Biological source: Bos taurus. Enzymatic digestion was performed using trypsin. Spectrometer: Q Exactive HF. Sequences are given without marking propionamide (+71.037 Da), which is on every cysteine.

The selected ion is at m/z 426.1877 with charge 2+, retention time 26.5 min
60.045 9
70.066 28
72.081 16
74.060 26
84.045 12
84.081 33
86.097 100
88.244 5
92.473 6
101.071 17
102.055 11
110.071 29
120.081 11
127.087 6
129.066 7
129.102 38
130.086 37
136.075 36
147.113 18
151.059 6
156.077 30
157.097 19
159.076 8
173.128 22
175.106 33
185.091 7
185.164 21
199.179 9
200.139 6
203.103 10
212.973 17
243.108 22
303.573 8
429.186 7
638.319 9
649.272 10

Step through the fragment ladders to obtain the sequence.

Precursor m/z 426.1877, charge 2+, neutral mass 850.361 Da.

Reading the y ions from the C-terminus, with water plus a proton (19.018) as the start:
y1 156.077: +137.059 = H
y2 243.108: +87.031 = S
y3 429.186: +186.078 = W
y5 649.272: +220.086 = a gap that may be G + Y (this step gives no order)
Gap from the last y ion to MH+: 202.10 = a gap that may be A + M, or T + T (this step gives no order)

Partial sequence: [202.10 Da][220.086 Da]WSH.

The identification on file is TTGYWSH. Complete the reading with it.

TT weighs 202.095, for the gap of 202.10.
GY weighs 220.085, for the gap of 220.086.
Whole peptide: calculated 850.361 Da, measured 850.361.

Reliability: highly likely
Ion assignments: 156.077 = y1; 243.108 = y2; 429.186 = y3; 649.272 = y5; 203.103 = b2; 185.091 = b2-H2O; 74.060 = a1; 175.106 = a2; 60.045 = immonium S; 110.071 = immonium H; 136.075 = immonium Y